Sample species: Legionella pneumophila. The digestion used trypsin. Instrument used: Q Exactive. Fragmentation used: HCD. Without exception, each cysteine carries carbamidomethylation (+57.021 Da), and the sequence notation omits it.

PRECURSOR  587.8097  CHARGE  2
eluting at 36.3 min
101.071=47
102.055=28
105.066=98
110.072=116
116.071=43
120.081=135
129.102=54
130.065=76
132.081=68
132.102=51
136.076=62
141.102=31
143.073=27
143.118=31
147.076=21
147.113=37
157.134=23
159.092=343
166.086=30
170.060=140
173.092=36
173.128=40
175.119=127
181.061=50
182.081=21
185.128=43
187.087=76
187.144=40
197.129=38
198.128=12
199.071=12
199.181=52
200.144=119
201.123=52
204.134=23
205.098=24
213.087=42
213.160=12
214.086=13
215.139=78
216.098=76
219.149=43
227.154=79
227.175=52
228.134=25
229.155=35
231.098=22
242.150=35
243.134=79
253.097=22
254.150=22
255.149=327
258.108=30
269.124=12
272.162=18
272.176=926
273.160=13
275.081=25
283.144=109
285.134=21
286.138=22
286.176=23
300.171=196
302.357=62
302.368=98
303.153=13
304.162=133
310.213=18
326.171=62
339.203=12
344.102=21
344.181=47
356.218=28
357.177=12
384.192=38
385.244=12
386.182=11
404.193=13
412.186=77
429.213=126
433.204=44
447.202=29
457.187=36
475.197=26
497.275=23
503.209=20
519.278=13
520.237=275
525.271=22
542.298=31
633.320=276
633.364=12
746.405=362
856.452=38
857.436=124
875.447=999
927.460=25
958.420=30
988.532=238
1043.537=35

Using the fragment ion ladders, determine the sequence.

For the precursor at m/z 587.8097 in charge state 2+, the neutral mass is 1173.605 Da.

We read the y series from the C-terminus, starting from water plus a proton (19.018):
y1 175.119: +156.101 = R
y2 304.162: +129.043 = E
y3 433.204: +129.042 = E
y4 520.237: +87.033 = S
y5 633.320: +113.083 = L/I
y6 746.405: +113.085 = L/I
y7 875.447: +129.042 = E
y8 988.532: +113.085 = L/I
Last y ion to whole peptide (MH+): 186.08 = W

b series, N-terminal end first, starting from the mass of a proton (1.007):
b2 300.171: +299.164 = a gap that may be L/I + W (this step gives no order)
b3 429.213: +129.042 = E
b4 542.298: +113.085 = L/I

Spectrum assigned to WIELISEER (calc. 1173.603 Da). These steps cannot tell L from I.

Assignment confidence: 99%
Fragment ions: imm E = 102.055 | imm W = 159.092 | int(IS-CO) = 173.128 | y1 = 175.119 | int(LI-CO) = 199.181 | int(IS) = 201.123 | int(IE-CO) = 215.139 | int(LI) = 227.175 | int(IE) = 243.134 | a2 = 272.176 | b2 = 300.171 | y2 = 304.162 | int(IEL) = 356.218 | b3 = 429.213 | y3 = 433.204 | y4-NH3 = 503.209 | y4 = 520.237 | b4 = 542.298 | y5 = 633.320 | y6 = 746.405 | y7-H2O = 857.436 | y7 = 875.447 | y8 = 988.532